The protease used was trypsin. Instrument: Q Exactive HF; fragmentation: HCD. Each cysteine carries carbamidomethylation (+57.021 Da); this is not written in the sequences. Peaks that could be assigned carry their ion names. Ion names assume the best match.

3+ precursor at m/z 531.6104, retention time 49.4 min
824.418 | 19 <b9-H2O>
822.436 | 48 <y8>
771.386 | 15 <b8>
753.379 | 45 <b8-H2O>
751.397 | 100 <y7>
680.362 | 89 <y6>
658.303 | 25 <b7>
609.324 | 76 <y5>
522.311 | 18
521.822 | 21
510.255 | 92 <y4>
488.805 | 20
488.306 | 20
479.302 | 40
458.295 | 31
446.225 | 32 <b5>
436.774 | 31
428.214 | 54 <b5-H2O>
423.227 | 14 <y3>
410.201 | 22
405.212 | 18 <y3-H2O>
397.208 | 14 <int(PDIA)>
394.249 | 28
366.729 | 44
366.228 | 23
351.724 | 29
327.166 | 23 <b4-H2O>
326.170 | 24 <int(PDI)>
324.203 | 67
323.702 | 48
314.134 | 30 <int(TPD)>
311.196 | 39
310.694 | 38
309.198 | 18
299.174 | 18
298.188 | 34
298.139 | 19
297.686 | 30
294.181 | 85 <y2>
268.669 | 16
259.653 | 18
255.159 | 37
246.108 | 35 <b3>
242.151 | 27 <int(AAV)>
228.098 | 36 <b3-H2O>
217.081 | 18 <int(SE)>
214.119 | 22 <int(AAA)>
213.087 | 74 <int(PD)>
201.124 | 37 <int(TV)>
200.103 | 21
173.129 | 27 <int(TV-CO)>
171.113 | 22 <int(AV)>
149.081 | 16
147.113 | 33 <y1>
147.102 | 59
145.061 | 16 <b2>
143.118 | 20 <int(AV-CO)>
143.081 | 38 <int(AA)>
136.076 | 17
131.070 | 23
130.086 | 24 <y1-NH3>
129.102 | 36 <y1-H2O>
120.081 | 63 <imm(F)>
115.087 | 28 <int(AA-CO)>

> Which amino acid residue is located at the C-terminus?
Lysine, i.e. K.

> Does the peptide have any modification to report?
No modifications to list.

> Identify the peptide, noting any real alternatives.
SGTVTPDIAAAVSEFK
ID confidence: 0.99

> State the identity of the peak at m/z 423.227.
Ion y3 is the peak at m/z 423.227: the last 3 residues (EFK), charge 1+.

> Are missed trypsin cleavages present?
The peptide contains none.

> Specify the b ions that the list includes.
b2, b3, b5, b7 and b8.